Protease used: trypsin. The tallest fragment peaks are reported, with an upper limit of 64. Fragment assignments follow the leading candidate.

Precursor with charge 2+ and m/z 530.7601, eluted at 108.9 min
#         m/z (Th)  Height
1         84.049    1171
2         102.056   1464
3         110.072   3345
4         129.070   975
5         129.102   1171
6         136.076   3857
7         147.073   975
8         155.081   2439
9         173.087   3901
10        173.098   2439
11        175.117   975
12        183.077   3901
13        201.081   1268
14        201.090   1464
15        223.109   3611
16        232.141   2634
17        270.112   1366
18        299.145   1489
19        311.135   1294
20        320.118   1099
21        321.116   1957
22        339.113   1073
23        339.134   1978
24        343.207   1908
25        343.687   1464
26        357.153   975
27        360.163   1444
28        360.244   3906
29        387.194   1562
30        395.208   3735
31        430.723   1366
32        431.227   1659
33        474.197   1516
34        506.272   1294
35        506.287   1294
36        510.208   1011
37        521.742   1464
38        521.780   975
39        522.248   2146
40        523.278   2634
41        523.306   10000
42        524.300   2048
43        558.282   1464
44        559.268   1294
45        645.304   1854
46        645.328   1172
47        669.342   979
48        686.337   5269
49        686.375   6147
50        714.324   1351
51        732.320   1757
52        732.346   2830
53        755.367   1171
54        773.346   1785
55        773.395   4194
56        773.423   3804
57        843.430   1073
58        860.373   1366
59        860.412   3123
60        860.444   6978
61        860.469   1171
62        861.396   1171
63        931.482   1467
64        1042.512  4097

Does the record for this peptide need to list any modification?
No, nothing to report.

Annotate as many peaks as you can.
y3 360.244 | y4 523.306 | y5 686.375 | y5^2 343.687 | y6 773.395 | y6^2 387.194 | y7 860.412 | y7^2 430.723 | y8 931.482 | b2 201.090 | y1-H2O 129.102 | y3-NH3 343.207 | y4-NH3 506.272 | y5-NH3 669.342 | y6-H2O 755.367 | y7-NH3 843.430 | b2-H2O 183.077 | b3-H2O 270.112 | b4-H2O 357.153 | a1 102.056 | a2 173.087 | p-H2O^2 521.742 | p-NH3^2 522.248 | Imm-Y 136.076

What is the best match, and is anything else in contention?
EASSYYGRK, 0.99

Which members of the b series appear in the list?
b2.

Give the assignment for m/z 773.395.
The ion y6 accounts for m/z 773.395: the last 6 residues (SYYGRK), charge 1+.

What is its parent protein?
MGC81160 protein (ovos2.L, Q6NRX1), residues 264 to 272; number of other genes with the same peptide: 1.